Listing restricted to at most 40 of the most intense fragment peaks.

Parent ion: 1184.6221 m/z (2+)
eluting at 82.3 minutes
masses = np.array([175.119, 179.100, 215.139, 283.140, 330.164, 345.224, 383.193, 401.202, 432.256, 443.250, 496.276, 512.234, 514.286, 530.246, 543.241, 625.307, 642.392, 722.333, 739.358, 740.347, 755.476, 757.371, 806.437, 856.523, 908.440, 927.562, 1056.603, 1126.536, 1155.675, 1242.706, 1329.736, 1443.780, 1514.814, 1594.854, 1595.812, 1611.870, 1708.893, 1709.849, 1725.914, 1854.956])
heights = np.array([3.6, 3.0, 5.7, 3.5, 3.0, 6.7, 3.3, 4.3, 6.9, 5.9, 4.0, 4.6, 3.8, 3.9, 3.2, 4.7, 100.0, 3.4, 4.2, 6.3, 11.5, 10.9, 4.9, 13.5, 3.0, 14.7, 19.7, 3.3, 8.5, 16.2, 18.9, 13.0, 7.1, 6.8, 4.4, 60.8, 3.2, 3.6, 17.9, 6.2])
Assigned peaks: {"y1": 175.119, "b2": 215.139, "internal NPA": 283.140, "internal TLD": 330.164, "y3": 345.224, "internal TLDA": 401.202, "y4": 432.256, "b4": 443.250, "b5-H2O": 496.276, "b5": 514.286, "y6": 642.392, "b7-H2O": 739.358, "b7-NH3": 740.347, "y7": 755.476, "b7": 757.371, "y16^2": 806.437, "y8": 856.523, "b9-NH3": 908.440, "y9": 927.562, "y10": 1056.603, "b11": 1126.536, "y11": 1155.675, "y12": 1242.706, "y13": 1329.736, "y14": 1443.780, "y15": 1514.814, "y16-NH3": 1594.854, "y16": 1611.870, "y17-NH3": 1708.893, "y17": 1725.914, "y18": 1854.956}
Hits: {"LTLDAENPANSSVEATIPLSGLR": "99%"}
Modified residues: none
Formula: C101H170N28O37
Calculated mass: 2367.2282 Da
Cleavages seen: 18 of 22
From protein: YceI family protein (Pden_0892, A1B0F9)
Residues: 58-80
Species: Paracoccus denitrificans
Order not fixed by the main ion series: L1-T2, L3-D4, P18-L19, G21-L22

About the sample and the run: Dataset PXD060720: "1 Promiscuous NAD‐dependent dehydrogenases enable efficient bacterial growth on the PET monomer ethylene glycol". Sample from Paracoccus denitrificans SD1. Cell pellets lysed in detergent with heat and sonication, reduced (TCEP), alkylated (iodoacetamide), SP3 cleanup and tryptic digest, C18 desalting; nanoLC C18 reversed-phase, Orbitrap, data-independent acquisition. Conditions of this sample: material: cells. Protein cleavage by trypsin. Spectra were acquired by HCD fragmentation; the instrument was Orbitrap Exploris 480.